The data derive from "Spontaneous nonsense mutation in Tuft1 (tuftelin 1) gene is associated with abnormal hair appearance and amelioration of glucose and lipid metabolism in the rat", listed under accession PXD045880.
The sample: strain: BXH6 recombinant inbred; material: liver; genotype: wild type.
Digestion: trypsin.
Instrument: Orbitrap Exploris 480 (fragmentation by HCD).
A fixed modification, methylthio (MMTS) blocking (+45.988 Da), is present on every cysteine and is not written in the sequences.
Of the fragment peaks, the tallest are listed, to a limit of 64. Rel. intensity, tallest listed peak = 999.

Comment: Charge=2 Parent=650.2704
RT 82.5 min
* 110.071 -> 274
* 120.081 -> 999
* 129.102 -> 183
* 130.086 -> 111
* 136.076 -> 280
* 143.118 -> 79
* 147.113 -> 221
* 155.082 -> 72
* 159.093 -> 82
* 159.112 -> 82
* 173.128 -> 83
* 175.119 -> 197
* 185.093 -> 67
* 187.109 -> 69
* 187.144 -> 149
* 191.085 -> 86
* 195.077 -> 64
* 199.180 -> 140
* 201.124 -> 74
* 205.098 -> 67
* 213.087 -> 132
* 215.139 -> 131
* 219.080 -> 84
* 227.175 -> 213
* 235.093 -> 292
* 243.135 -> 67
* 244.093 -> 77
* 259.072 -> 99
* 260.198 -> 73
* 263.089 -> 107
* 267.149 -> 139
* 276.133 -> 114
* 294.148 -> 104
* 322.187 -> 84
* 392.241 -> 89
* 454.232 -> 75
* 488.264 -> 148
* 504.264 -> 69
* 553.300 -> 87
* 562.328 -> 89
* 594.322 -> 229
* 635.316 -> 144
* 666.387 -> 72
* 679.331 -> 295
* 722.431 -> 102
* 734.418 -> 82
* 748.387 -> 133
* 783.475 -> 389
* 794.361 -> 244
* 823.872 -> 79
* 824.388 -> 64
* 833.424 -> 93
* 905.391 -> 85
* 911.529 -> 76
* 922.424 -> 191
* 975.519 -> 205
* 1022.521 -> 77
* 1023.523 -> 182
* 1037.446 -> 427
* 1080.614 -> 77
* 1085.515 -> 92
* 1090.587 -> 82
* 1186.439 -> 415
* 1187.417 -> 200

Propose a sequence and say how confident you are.
ICDQDGNWFR 0.99

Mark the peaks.
120.081,Imm-F
159.093,Imm-W
175.119,y1
235.093,a2
263.089,b2
322.187,y2
679.331,y5
794.361,y6
905.391,y7-NH3
922.424,y7
1037.446,y8
1186.439,y9

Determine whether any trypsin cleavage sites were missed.
None.